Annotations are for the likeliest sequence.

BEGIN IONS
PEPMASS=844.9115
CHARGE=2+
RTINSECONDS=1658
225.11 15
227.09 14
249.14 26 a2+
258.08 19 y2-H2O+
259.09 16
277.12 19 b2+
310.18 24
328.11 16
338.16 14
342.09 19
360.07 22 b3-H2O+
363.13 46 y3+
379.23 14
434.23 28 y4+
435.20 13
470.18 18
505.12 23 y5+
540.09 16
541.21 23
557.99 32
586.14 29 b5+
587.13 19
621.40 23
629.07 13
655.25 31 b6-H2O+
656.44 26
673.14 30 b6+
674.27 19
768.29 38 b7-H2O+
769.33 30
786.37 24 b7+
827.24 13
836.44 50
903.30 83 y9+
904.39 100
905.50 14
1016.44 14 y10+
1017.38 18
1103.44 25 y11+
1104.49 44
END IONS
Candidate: EFTAHSIPETAAASEK
Estimated confidence: secure
Formula: C73H113N19O27
Calculated monoisotopic mass: 1687.8053 Da
Precursor error: +1.8 ppm
Intensity explained: 43%
Backbone bonds with an ion: 7 of 15
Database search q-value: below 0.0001
Observed mass: 1687.808 Da

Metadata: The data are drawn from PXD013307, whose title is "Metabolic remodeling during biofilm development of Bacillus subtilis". The sample was taken from Bacillus subtilis subsp. subtilis NCIB 3610 = ATCC 6051 = DSM 10. Sample details: strain: NCIB 3610; material: pellicle biofilm cells; time: 28 h. Protein digestion was performed with trypsin. For these spectra the fragmentation method was HCD. Expect fragment mass errors of up to 0.5 m/z.